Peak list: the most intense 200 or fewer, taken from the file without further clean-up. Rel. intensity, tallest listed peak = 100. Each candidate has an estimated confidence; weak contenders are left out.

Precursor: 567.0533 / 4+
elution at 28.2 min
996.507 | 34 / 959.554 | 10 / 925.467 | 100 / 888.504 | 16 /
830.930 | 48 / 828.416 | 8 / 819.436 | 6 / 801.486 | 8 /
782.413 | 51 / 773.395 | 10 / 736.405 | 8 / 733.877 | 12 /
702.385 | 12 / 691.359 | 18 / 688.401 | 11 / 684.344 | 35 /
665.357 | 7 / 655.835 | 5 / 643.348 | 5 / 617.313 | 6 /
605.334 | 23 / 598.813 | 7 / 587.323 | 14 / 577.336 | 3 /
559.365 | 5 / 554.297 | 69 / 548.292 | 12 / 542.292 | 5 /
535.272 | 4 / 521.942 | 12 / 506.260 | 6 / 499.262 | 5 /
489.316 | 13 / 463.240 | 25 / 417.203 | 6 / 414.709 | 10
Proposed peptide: VGYLTAPPVGNSLAPHSDWKR 99%
Mods: none
Molecular formula: C103H157N29O29
Share of listed intensity explained: 79%
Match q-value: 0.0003
Observed mass: 2264.184 Da
Order not shown by the fragments: V1-A6, S12-L13, S17-R21
Labelled peaks: 414.71 [y6^2+]; 463.24 [y7^2+]; 521.94 [y14^3+]; 554.30 [y15^3+]; 577.34 [a6]; 587.32 [b6-18]; 598.81 [y10^2+]; 605.33 [b6]; 655.84 [y11^2+]; 684.34 [y12^2+]; 691.36 [y5]; 702.39 [b7]; 733.88 [y13^2+]; 773.40 [y14-18^2+]; 782.41 [y14^2+]; 828.42 [y6]; 830.93 [y15^2+]; 925.47 [y7]; 996.51 [y8]

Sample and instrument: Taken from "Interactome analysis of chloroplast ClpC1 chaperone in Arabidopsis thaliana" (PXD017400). Taxonomy: Arabidopsis thaliana. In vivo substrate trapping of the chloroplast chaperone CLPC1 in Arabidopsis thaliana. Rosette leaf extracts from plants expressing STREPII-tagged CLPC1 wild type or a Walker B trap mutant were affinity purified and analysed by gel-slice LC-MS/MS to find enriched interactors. Sample details: material: rosette leaf, StrepTactin affinity eluate. Digest: trypsin. The experiment used Q Exactive as its mass spectrometer.